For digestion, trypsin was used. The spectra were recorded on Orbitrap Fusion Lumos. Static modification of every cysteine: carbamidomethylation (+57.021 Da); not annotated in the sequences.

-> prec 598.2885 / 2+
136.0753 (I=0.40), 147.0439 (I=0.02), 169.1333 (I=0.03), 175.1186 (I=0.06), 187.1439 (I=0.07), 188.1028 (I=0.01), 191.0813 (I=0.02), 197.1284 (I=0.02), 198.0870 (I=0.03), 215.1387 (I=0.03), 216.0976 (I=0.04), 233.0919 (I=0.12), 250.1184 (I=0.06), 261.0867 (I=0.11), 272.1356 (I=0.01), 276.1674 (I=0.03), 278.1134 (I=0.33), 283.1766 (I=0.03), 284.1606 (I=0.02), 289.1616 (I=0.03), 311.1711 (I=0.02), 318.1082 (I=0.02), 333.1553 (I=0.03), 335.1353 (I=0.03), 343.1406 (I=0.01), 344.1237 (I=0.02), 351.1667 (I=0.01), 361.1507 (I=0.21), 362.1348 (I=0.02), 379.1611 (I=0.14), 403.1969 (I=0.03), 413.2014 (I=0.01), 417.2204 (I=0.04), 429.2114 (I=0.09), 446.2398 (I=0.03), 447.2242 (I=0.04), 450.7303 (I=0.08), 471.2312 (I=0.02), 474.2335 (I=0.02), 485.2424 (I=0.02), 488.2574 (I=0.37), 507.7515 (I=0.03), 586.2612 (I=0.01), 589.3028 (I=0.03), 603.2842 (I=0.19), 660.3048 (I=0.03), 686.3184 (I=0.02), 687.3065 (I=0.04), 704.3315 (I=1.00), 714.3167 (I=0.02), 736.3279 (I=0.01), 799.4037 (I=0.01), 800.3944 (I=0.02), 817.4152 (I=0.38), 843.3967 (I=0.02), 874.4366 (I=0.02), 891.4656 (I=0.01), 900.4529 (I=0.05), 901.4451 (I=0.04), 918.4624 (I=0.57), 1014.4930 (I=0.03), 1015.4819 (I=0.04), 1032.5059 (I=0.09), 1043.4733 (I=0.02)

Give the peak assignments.
175.1186 -> y(1) +R, 289.1616 -> y(2) +N, 417.2204 -> y(3) +Q, 488.2574 -> y(4) +A, 603.2842 -> y(5) +D, 704.3315 -> y(6) +T, 817.4152 -> y(7) +I, 918.4624 -> y(8) +T, 1032.5059 -> y(9) +N, 278.1134 -> b(2) +YN, 379.1611 -> b(3) +T, 272.1356 -> y(2)-NH3, 471.2312 -> y(4)-NH3, 586.2612 -> y(5)-NH3, 686.3184 -> y(6)-H2O, 687.3065 -> y(6)-NH3, 799.4037 -> y(7)-H2O, 800.3944 -> y(7)-NH3, 900.4529 -> y(8)-H2O, 901.4451 -> y(8)-NH3, 450.7303 -> y(8)-H2O++, 1014.4930 -> y(9)-H2O, 1015.4819 -> y(9)-NH3, 507.7515 -> y(9)-H2O++, 261.0867 -> b(2)-NH3, 361.1507 -> b(3)-H2O, 362.1348 -> b(3)-NH3, 474.2335 -> b(4)-H2O, 250.1184 -> a(2), 351.1667 -> a(3), 187.1439 -> int(TI-CO), 188.1028 -> int(NT-CO), 197.1284 -> int(TI-H2O), 198.0870 -> int(NT-H2O), 215.1387 -> int(TI), 216.0976 -> int(NT), 136.0753 -> imm(Y)

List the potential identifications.
YNTITDAQNR
Estimated confidence: 99%